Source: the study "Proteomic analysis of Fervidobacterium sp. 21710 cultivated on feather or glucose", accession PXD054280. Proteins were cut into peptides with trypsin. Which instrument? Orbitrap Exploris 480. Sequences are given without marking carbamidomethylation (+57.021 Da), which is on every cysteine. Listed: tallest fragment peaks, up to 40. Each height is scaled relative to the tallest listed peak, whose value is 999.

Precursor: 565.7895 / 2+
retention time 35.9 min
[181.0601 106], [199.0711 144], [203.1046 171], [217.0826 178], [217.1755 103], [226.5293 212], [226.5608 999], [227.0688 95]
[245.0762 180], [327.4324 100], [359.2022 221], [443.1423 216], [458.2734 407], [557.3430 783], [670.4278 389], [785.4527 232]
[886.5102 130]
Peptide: EDTDIVVRPS (near certain, 99%)
Modifications: none
Formula: C47H79N13O19
Precursor error: +2.6 ppm
Share of listed intensity explained: 64%
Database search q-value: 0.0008
Protein: Phosphoglucosamine mutase (glmM, A0A7V4KCI6)
Residues: 211-220
Order not fixed by the main ion series: E1-D2, P9-S10
Interpreted peaks: {"203.1046": "y2", "217.0826": "a2", "227.0688": "b2-H2O", "245.0762": "b2", "359.2022": "y3", "443.1423": "b4-H2O", "458.2734": "y4", "557.3430": "y5", "670.4278": "y6", "785.4527": "y7", "886.5102": "y8"}